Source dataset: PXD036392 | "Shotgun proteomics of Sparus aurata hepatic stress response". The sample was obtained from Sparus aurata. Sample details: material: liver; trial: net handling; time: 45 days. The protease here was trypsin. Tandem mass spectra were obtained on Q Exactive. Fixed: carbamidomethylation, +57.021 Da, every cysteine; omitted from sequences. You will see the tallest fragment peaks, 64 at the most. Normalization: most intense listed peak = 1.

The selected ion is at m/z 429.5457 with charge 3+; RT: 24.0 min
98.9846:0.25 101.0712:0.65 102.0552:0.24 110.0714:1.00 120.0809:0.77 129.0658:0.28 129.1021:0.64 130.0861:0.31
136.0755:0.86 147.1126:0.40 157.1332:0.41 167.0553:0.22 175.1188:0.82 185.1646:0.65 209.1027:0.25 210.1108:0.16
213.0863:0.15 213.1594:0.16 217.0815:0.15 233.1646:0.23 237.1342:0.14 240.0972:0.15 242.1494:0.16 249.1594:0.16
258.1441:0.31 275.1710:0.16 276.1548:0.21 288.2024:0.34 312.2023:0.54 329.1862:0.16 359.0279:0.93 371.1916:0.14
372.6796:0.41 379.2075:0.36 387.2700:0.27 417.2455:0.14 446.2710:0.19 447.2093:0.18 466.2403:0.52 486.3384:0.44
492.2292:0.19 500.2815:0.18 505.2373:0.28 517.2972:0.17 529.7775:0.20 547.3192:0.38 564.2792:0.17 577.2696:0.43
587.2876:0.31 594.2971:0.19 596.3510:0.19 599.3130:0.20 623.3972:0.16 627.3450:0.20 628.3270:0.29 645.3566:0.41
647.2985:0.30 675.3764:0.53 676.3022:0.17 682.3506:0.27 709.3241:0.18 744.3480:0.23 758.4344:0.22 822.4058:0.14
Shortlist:
#1 QQAHLDQSGFR (99%)
Precursor error: -0.8 ppm
Share of listed intensity explained: 27%
Backbone bonds with an ion: 6 of 10
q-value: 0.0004
Protein: 5'-3' exoribonuclease (XRN2, A0A671WZZ8)
Precursor neutral mass: 1285.615 Da
Residues whose order the peaks leave open: Q1-H4, G9-F10
Peaks accounted for: 110.0714 = imm(H) | 175.1188 = y1 | 120.0809 = imm(F) | 101.0712 = a1 | 466.2403 = y4 | 577.2696 = y5-NH3 | 379.2075 = y3 | 594.2971 = y5 | 709.3241 = y6 | 447.2093 = b4-H2O | 676.3022 = b6-NH3 | 240.0972 = b2-NH3 | 822.4058 = y7